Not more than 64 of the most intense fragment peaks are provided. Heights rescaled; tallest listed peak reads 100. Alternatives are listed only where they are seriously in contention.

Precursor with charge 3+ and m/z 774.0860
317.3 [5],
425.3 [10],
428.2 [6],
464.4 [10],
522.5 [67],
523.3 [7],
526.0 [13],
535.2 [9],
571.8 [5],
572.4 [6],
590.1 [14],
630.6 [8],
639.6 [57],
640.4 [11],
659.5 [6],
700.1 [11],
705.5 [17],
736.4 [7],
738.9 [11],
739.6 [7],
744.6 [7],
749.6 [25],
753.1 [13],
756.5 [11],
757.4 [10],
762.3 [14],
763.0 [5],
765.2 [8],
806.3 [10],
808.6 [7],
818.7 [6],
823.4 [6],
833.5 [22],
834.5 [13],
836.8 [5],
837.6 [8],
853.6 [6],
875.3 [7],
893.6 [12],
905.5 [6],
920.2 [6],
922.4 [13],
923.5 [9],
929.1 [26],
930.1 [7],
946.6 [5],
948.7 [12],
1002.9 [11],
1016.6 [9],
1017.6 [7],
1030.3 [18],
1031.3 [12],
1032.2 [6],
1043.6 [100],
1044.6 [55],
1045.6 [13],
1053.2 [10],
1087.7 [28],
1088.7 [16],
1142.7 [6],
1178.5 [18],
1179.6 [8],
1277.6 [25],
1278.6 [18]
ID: NFYGGNGIVGAQVPLGAGIAFGLK (confidence 0.99)
Molecular formula: C108H166N28O29
Calculated mass: 2319.2376 Da
Mass error: -0.6 ppm
Intensity explained: 69%
Measured neutral mass: 2319.236 Da
Residues the ladder does not order: N1-F2, G4-I8, G10-Q12, G16-A17, G18-I19, G22-L23
Interpreted peaks:
ion	m/z
y(3)	317.3
y(5)	535.2
y(7)	705.5
y(9)	833.5
y(10)	946.6
y(11)	1043.6
y(11)++	522.5
y(12)	1142.7
y(12)++	571.8
y(15)++	700.1
y(16)++	749.6
y(21)++	948.7
y(22)++	1030.3
b(3)	425.3
b(8)	823.4
b(9)	922.4
b(12)	1178.5
b(12)++	590.1
b(13)	1277.6
b(13)++	639.6
b(15)++	744.6
b(17)++	808.6
b(19)++	893.6
b(20)++	929.1
b(21)++	1002.9
b(23)++	1087.7
b(8)-NH3 or y(17)++	806.3
b(9) isotope	923.5
y(11) isotope	1044.6
b(12) isotope	1179.6
b(13) isotope	1278.6

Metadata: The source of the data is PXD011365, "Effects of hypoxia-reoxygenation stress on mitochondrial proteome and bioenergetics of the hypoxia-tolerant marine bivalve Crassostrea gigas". Species sampled: Magallana gigas. Recorded for this sample: material: gill mitochondria; extract: phosphoprotein-enriched mitochondrial proteins. enzyme=trypsin. Fragment masses are of low resolution, good to about 0.5 m/z.